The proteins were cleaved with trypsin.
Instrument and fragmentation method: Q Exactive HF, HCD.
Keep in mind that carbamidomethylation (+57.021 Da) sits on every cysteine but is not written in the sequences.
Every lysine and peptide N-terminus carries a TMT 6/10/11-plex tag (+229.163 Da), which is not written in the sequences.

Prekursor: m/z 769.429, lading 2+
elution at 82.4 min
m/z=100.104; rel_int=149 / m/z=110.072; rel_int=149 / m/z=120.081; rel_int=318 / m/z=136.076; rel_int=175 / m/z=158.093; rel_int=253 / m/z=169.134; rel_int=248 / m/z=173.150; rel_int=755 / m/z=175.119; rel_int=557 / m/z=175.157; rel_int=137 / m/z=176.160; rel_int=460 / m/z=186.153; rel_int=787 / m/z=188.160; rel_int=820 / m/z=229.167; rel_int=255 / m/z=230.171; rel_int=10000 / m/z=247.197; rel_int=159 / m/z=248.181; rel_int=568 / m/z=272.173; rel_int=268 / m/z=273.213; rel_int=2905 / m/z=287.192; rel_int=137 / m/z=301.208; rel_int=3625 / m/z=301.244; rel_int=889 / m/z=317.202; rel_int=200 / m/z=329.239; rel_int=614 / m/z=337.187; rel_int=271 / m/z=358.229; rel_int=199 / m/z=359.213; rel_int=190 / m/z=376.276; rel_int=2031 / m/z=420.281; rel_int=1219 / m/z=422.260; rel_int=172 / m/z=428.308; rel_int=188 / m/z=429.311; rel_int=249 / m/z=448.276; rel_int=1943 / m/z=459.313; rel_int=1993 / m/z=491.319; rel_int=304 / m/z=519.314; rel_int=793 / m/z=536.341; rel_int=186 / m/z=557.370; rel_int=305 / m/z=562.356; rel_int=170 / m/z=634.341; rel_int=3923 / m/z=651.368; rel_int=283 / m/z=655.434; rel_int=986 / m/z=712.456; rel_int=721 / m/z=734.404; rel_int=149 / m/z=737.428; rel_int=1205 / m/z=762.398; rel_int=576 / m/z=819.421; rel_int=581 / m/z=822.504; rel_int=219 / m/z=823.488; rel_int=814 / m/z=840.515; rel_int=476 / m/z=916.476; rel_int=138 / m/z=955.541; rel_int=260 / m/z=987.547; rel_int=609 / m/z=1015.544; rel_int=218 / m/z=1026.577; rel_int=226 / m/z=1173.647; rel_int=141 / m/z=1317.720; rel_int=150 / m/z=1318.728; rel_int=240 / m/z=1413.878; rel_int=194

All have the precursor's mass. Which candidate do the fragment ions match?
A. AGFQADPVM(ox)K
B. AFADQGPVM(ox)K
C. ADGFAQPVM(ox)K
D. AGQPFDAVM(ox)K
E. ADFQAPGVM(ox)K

The answer is B, AFADQGPVM(ox)K. Matches (b and y ions) = 6 for A, 9 for B, 5 for C, 5 for D and 5 for E.

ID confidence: 0.99
Interpreted peaks: 120.081 [immonium F], 230.171 [cleaved tag], 273.213 [a1+], 301.208 [b1+], 376.276 [y1+], 420.281 [a2+], 448.276 [b2+], 459.313 [y2-CH4SO+], 491.319 [a3+], 519.314 [b3+], 634.341 [b4+], 655.434 [y4-CH4SO+], 712.456 [y5-CH4SO+], 734.404 [a5+], 737.428 [precursor-CH4SO++], 762.398 [b5+], 819.421 [b6+], 840.515 [y6-CH4SO+], 916.476 [b7+], 955.541 [y7-CH4SO+], 987.547 [a8+], 1015.544 [b8+], 1026.577 [y8-CH4SO+], 1173.647 [y9-CH4SO+]